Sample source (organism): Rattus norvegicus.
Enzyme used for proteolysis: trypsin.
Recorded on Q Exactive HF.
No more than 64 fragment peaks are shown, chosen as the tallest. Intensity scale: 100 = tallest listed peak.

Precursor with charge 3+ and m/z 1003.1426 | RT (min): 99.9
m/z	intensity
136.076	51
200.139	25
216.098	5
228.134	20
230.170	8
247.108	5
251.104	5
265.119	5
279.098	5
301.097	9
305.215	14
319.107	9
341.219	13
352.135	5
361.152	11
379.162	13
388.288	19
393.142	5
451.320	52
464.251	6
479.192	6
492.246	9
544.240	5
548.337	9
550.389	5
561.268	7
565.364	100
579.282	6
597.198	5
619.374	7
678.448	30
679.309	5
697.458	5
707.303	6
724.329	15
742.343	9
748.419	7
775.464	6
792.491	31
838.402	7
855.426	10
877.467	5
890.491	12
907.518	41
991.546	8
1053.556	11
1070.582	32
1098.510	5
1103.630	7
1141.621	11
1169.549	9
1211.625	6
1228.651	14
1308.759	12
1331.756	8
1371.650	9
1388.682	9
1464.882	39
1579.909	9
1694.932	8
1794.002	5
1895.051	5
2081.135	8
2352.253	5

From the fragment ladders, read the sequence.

Precursor m/z 1003.1426 at 3+ works out to 3006.406 Da neutral mass.

The y series goes from the C-terminus, and its starting value is water plus a proton (19.018):
y1 451.320: +432.302 = K(+304.21)
y2 565.364: +114.044 = N
y3 678.448: +113.084 = L/I
y4 792.491: +114.043 = N
y5 907.518: +115.027 = D
y6 1070.582: +163.064 = Y
y7 1141.621: +71.039 = A
y8 1228.651: +87.030 = S
y9 1388.682: +160.031 = C(+57.02)
From the last y ion to the whole peptide (MH+): 1618.73 = an unresolved gap

b series | from N-terminus | start H+ (1.007):
b2 265.119: +264.112 = a gap that may be T + Y (this step gives no order)
b3 379.162: +114.043 = N
b4 492.246: +113.084 = L/I
b5 579.282: +87.036 = S
b6 742.343: +163.061 = Y
b7 855.426: +113.083 = L/I
b ion 1098.510: +243.084 = a gap that may be D + Q, or E + N, or G + W (this step gives no order)
b ion 1169.549: +71.039 = A

Joining the ladders at b 1169.549 and y 1388.682: 450.19 = an unresolved gap

What the steps support is [264.112]NLSYL[243.084]A[450.19]C(+57.02)SAYDNLNK(+304.21); they leave the rest open. I and L are not distinguished.

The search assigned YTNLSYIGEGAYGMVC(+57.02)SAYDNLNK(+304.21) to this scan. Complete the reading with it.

264.112: YT, 264.111 by calculation
243.084: GEG, 243.086 by calculation
450.19: YGMV, 450.194 by calculation
Total: 3006.406 Da calculated, 3006.406 Da from the precursor.

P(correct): 0.99
Annotated peaks: Imm-Y at 136.076, int(NL-28) at 200.139, int(TN) at 216.098, int(NL) at 228.134, b2-18 at 247.108, int(SY) at 251.104, b2 at 265.119, int(YD) at 279.098, int(C(+57.02)SA-18) at 301.097, whole tag at 305.215, int(C(+57.02)SA) at 319.107, int(YGM) at 352.135, b3-18 at 361.152, b3 at 379.162, int(YDN) at 393.142, y1 at 451.320, a4 at 464.251, b4 at 492.246, y2-17 at 548.337, b5-18 at 561.268, y2 at 565.364, b5 at 579.282, y3 at 678.448, b6-18 at 724.329, b6 at 742.343, y4-17 at 775.464, y4 at 792.491, b7 at 855.426, y5-17 at 890.491, y5 at 907.518, y6-17 at 1053.556, y6 at 1070.582, b10 at 1098.510, y7 at 1141.621, b11 at 1169.549, y8-17 at 1211.625, y8 at 1228.651, y9-17 at 1371.650, y9 at 1388.682